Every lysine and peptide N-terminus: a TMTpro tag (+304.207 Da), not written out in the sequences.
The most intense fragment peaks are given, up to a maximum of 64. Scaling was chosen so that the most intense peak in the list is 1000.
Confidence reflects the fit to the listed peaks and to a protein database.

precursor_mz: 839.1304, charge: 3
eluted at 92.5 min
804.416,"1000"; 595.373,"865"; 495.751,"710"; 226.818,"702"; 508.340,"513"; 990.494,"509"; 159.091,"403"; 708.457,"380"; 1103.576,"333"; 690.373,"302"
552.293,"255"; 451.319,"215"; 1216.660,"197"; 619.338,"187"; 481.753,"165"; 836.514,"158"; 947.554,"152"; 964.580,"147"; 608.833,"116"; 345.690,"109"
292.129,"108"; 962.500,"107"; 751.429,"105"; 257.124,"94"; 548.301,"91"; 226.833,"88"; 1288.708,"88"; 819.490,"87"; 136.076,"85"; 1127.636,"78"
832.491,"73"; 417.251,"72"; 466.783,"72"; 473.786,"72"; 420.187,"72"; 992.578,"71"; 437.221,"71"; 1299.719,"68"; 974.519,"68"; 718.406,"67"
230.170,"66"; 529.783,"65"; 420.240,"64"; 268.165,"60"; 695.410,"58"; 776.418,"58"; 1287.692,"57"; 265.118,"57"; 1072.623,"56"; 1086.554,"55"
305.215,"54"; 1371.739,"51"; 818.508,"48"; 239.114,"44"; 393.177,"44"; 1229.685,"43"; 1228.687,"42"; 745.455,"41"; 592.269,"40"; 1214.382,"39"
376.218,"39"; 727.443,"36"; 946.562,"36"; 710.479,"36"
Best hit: DQAANWIIATYQQLSGK [99%]
PTMs: only the fixed ones; Monoisotopic mass: 2514.3728 Da; Precursor error: -1.3 ppm; Matched intensity: 66%; Backbone bonds with an ion: 16 of 16; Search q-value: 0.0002; Precursor neutral mass: 2514.369 Da; Residues the ladder does not order: none
Peaks accounted for:
b5: 804.416
y3: 595.373
y2: 508.340
b6: 990.494
imm W: 159.091
y4: 708.457
b7: 1103.576
b4: 690.373
y1: 451.319
b8: 1216.660
b3: 619.338
y5: 836.514
y6-NH3: 947.554
y6: 964.580
int(YQ): 292.129
a6: 962.500
int(QQ): 257.124
b2: 548.301
y5-NH3: 819.490
imm Y: 136.076
y7: 1127.636
y6-H2O 2+: 473.786
int(YQQ): 420.187
y9: 1299.719
b1: 420.240
a5: 776.418
b9: 1287.692
int(TY): 265.118
b7-NH3: 1086.554
intact tag: 305.215
y5-H2O: 818.508
int(TYQ): 393.177
y8 13C: 1229.685
y8: 1228.687
y6-H2O: 946.562

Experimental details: Cleavage enzyme: trypsin. MS instrument: Orbitrap Fusion Lumos.